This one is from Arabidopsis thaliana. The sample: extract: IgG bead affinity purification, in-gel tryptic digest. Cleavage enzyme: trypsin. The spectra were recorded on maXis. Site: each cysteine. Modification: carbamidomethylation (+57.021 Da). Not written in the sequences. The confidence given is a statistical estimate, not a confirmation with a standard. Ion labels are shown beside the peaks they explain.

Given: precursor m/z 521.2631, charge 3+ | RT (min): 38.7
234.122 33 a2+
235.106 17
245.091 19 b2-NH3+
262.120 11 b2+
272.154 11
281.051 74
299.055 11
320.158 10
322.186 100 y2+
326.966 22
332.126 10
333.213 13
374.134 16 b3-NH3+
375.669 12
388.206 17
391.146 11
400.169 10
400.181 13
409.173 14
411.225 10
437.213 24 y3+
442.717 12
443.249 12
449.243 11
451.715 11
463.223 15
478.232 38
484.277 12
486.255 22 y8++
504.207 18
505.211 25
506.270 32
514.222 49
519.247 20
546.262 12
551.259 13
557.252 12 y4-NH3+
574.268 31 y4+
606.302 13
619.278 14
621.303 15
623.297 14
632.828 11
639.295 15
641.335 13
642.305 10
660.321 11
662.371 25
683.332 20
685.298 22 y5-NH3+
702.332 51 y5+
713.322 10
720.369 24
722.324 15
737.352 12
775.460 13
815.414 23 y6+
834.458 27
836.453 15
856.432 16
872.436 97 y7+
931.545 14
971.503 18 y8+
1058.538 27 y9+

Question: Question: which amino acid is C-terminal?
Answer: Arginine (R).

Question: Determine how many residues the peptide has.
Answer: Number of residues: 13.

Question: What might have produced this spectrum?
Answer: NFELSVGIQHDFR
Match confidence: 99%

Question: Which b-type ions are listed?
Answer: b2.

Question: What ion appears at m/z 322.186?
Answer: m/z 322.186 = y2+; the last 2 residues (FR), charge 1+.

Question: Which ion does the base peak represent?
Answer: The signal at m/z 322.186 is annotated y2+: the last 2 residues (FR), charge 1+.